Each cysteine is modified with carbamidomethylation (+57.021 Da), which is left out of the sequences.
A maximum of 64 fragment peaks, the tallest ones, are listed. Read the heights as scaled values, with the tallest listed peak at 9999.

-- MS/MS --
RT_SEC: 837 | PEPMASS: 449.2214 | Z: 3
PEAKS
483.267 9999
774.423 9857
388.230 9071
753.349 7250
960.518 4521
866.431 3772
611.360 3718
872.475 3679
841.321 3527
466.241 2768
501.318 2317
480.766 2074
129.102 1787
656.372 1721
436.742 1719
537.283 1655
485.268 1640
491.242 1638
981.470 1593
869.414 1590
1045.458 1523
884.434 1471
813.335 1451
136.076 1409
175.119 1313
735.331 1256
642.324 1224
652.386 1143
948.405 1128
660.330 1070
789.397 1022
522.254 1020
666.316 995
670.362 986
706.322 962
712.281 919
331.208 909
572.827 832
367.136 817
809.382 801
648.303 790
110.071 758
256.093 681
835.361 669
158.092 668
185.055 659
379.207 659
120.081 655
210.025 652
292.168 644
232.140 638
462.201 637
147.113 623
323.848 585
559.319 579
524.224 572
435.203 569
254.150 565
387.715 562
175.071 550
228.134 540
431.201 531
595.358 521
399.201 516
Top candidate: LDNHISEASGFR (prob. 99%)
Modifications: none
Calculated mass: 1344.6422 Da
Precursor error: +0.1 ppm
Intensity explained: 22%
Cleavages seen: 7 of 11
From protein: MI domain-containing protein (PPAR00522_LOCUS18291, A0A7S0VHJ9)
Location: 35-46
Precursor neutral mass: 1344.642 Da
Residues whose order the peaks leave open: L1-H4, G10-F11
Matched peaks: y7 at 753.349; y8 at 866.431; y4 at 466.241; y5 at 537.283; y1 at 175.119; y7-H2O at 735.331; y6 at 666.316; int DNH at 367.136; b7 at 809.382; y6-H2O at 648.303; immonium H at 110.071; y1-NH3 at 158.092; y3 at 379.207; immonium F at 120.081; b4-H2O at 462.201

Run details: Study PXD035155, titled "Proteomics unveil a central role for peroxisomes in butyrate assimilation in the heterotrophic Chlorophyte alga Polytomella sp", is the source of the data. Sample organism: Polytomella sp. SAG 198.80. Experimental condition: strain: SAG 198.80; material: cells; medium: HAP medium with acetate (1 gC/L); time: exponential growth phase. The protease here was trypsin. The data come from Q Exactive HF.